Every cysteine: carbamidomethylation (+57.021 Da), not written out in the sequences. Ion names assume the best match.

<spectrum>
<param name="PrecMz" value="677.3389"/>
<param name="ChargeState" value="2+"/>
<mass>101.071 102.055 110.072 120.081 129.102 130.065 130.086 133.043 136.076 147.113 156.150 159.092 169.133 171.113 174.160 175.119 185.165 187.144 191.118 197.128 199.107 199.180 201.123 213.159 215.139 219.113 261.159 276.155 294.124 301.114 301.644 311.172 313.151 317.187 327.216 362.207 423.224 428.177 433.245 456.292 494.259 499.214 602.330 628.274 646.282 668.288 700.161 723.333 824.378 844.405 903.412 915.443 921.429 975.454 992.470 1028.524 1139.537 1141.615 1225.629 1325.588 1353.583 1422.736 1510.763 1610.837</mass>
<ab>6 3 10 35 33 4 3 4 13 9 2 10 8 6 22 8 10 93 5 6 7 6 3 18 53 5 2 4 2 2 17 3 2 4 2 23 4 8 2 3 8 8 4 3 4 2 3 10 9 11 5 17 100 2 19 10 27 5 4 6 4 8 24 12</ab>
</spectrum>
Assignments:
102.055: imm E
120.081: imm F
129.102: y1-H2O
130.086: y1-NH3
147.113: y1
171.113: int PT-CO
187.144: a2
191.118: int FA-CO
197.128: b2-H2O
199.107: int PT
215.139: b2
219.113: int FA
261.159: int LF
276.155: y2
301.114: int NDA
313.151: int PTN
362.207: b3
423.224: y3
428.177: int PTND
433.245: b4
494.259: y4
499.214: int PTNDA
646.282: int PTNDAF
723.333: y6
824.378: y7
903.412: y8-H2O
921.429: y8
992.470: y9
1139.537: y10
Best hit: TLFAPTNDAFEK (prob. 99%)
Mods: none
Cleavages seen: 9 of 11
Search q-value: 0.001
Precursor neutral mass: 1352.663 Da

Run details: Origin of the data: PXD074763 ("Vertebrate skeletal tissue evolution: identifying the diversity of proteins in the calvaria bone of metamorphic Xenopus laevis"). Organism: Xenopus laevis. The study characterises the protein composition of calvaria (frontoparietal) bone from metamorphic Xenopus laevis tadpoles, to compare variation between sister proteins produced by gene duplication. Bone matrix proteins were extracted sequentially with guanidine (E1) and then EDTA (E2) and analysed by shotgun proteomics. Stage NF60 calvaria cleaned with collagenase/trypsin and dried, chondroitinase-treated, then extracted sequentially with 4 M guanidine (E1) and 0.5 M EDTA (E2). SP3 cleanup and trypsin digestion, reversed-phase nanoLC on UltiMate 3000 with Q Exactive HF-X, HCD. Conditions of this sample: material: calvaria bone (frontoparietal); time: stage NF60 (metamorphic tadpole). The digest was prepared with trypsin. MS instrument: Q Exactive HF-X. The software merged each recognised isotope cluster into one peak at charge 1.